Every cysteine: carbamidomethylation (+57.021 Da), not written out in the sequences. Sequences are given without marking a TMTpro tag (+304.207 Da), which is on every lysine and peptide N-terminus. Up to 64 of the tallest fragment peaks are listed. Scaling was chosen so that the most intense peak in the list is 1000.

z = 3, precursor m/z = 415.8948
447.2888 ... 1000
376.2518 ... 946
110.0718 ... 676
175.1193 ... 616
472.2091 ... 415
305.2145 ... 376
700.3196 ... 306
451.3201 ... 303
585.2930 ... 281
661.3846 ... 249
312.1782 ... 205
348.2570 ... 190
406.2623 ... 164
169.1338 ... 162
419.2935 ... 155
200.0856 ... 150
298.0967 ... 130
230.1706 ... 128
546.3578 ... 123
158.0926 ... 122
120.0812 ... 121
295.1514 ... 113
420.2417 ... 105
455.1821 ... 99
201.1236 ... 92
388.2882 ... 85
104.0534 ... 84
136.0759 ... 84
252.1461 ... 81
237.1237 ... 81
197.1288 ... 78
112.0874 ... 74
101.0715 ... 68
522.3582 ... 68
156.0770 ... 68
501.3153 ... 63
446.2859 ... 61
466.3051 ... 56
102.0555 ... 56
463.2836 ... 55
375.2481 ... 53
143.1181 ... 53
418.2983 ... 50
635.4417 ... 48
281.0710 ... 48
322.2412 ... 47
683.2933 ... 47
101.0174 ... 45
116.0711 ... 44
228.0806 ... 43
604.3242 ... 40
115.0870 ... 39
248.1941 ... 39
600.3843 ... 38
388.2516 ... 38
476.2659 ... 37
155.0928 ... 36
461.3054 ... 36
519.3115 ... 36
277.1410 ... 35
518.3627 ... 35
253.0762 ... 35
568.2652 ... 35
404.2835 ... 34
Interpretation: AAVDLCHR 0.99
Mods: only the fixed ones
Molecular formula: C46[13C]7H89N15[15N]2O15S
Monoisotopic mass: 1244.6620 Da
Error: +0.4 ppm
Share of listed intensity explained: 67%
Backbone bonds with an ion: 7 of 7
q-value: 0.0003
Ions assigned: 110.0718 [imm. H], 112.0874 [imm. R-NH3], 158.0926 [y1-NH3+], 175.1193 [y1+], 295.1514 [y2-NH3+], 298.0967 [internal CH], 305.2145 [cleaved tag], 312.1782 [y2+], 348.2570 [a1+], 376.2518 [b1+], 419.2935 [a2+], 447.2888 [b2+], 455.1821 [y3-NH3+], 472.2091 [y3+], 518.3627 [a3+], 546.3578 [b3+], 568.2652 [y4-NH3+], 585.2930 [y4+], 661.3846 [b4+], 683.2933 [y5-NH3+], 700.3196 [y5+]

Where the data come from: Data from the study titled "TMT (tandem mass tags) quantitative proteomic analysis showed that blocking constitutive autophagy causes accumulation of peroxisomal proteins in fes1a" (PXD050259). The specimen is from Arabidopsis thaliana. Experimental condition: material: seedlings; medium: MS solid medium. The protease used was trypsin. Mass spectrometer Q Exactive HF, fragmentation HCD.